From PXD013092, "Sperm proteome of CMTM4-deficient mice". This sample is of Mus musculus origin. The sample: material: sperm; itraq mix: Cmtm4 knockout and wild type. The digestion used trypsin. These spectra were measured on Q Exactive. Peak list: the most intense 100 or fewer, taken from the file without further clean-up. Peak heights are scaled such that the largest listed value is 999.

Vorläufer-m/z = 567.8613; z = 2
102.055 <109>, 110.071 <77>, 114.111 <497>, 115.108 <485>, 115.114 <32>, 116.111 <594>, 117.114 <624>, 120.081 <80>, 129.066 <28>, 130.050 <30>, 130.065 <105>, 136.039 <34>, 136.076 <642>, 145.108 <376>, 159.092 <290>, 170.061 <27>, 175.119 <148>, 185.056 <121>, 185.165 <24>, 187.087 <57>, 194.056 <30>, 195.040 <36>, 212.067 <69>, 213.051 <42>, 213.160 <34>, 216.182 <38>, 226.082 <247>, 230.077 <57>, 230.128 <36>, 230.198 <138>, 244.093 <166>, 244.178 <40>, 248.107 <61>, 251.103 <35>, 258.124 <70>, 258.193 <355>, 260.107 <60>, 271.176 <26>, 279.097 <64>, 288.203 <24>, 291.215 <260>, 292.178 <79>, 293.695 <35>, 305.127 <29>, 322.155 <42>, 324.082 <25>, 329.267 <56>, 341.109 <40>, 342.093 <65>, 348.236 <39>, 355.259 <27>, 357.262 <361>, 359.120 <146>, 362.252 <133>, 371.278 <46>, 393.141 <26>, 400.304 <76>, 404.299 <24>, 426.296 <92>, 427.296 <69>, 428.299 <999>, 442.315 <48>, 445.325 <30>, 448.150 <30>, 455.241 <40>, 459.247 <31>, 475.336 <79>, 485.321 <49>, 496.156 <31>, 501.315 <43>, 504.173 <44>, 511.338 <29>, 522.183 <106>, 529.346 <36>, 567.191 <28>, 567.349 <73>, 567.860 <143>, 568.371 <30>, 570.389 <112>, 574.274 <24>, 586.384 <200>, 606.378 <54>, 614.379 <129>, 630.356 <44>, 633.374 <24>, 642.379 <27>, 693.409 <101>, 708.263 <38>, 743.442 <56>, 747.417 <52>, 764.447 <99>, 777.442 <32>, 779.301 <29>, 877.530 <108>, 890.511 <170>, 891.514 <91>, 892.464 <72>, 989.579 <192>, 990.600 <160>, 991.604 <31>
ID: (itraq4)-LLASMLAK(itraq4) [0.99]
PTMs: an iTRAQ 4-plex tag on the N-terminus and an iTRAQ 4-plex tag on K8
Calculated mass: 1133.7086 Da
Precursor error: -0.5 ppm
Explained intensity: 38%
Source protein: Phosphoribosyl pyrophosphate synthase-associated protein 1 (Prpsap1, Q9D0M1)
Location: 117-124
Neutral mass: 1133.708 Da
Peak labels: tag reporter 117.114, tag reporter 116.111, tag reporter 114.111, tag reporter 115.108, intact tag 145.108, b1 258.193, y1 291.215, parent^2 567.860, a1 230.198, y2 362.252, y7 877.530, y5 693.409, y6 764.447, y3 475.336, y4 606.378, y6-NH3 747.417, b3 442.315, b2 371.278, b4 529.346, tag reporter 115.114, b4-H2O 511.338, b5-H2O 642.379